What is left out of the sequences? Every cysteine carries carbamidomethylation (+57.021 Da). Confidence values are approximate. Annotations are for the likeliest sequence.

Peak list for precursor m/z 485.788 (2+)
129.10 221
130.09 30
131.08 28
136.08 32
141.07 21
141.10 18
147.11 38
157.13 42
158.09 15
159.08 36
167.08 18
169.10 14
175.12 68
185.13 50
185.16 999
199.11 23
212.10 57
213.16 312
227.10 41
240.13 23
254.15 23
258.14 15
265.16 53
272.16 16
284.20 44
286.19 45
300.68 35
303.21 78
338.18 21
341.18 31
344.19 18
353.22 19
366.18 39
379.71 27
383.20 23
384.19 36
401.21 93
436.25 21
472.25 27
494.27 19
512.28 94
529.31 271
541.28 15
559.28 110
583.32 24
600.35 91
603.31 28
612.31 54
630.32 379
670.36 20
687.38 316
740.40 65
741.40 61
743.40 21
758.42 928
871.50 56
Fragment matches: y1-H2O = 129.10, y1-NH3 = 130.09, internal AS-CO = 131.08, internal AS-H2O = 141.07, internal AP-CO = 141.10, y1 = 147.11, internal IA-CO = 157.13, internal AS = 159.08, internal AP = 169.10, internal IA = 185.13, a2 = 185.16, internal PE-CO = 199.11, b2 = 213.16, internal PE = 227.10, internal IAS-H2O = 254.15, y4^2 = 265.16, internal IAS = 272.16, b3 = 284.20, y2-NH3 = 286.19, y5^2 = 300.68, y2 = 303.21, y6^2 = 344.19, b4-H2O = 353.22, y7^2 = 379.71, internal PER = 383.20, y8^2 = 436.25, y4-NH3 = 512.28, y4 = 529.31, y5-NH3 = 583.32, y5 = 600.35, y6-NH3 = 670.36, y6 = 687.38, y7-H2O = 740.40, y7-NH3 = 741.40, y7 = 758.42, y8 = 871.50
Plausible peptides:
1. VIASAPERK | very strong
Mods: none
Calculated monoisotopic mass: 969.5607 Da
Share of listed intensity explained: 79%
Bonds covered: 7 of 8
Protein match: Conserved domain protein (TDE_1919, Q73LE6)
Position in protein: 336-344
Stretches of unproven order: P6-E7

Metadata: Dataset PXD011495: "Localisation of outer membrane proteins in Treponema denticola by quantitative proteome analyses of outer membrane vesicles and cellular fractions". The specimen is from Treponema denticola ATCC 35405. Experimental condition: strain: ATCC 35405. Cleaved with trypsin. Run on Q Exactive.